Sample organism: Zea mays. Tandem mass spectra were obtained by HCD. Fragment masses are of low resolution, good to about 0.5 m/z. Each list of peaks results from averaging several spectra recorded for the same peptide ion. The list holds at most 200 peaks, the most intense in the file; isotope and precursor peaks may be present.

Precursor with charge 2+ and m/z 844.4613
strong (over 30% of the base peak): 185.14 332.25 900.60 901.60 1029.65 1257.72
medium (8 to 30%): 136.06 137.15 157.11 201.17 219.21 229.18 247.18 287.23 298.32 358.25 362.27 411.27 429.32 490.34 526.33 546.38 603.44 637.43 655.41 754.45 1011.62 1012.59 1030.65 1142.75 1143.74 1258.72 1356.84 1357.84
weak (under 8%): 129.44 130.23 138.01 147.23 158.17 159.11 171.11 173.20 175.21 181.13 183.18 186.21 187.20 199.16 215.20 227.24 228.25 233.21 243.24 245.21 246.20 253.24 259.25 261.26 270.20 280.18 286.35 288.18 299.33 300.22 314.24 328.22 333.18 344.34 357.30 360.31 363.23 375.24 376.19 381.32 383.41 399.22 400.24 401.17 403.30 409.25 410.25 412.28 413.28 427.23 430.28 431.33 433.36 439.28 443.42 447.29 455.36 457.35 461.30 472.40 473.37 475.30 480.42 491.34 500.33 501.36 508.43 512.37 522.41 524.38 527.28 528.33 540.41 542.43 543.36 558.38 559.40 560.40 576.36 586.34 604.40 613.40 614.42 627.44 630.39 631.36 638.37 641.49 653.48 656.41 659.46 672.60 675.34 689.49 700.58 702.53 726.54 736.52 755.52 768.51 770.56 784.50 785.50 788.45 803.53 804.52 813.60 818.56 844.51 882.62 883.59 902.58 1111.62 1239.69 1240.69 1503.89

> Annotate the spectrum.
147.23	y1 +K
246.20	y2 +V
375.24	y3 +E
490.34	y4 +D
603.44	y5 +I
702.53	y6 +V
803.53	y7 +T
900.60	y8 +P
1029.65	y9 +E
1142.75	y10 +L
1257.72	y11 +D
1356.84	y12 +V
1503.89	y13 +F
185.14	b2 +AL
332.25	b3 +F
431.33	b4 +V
546.38	b5 +D
659.46	b6 +L
788.45	b7 +E
229.18	y2-NH3
357.30	y3-H2O
358.25	y3-NH3
882.62	y8-H2O
1011.62	y9-H2O
1239.69	y11-H2O
314.24	b3-H2O
413.28	b4-H2O
528.33	b5-H2O
641.49	b6-H2O
770.56	b7-H2O
157.11	a2
491.34	y4 M+1
604.40	y5 M+1
804.52	y7 M+1
901.60	y8 M+1
1030.65	y9 M+1
1143.74	y10 M+1
1258.72	y11 M+1
1357.84	y12 M+1

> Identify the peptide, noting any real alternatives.
1) ALFVDLEPTVIDEVK (confidence 99%)

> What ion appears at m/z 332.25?
m/z 332.25 = b3; the first 3 residues (ALF), charge 1+.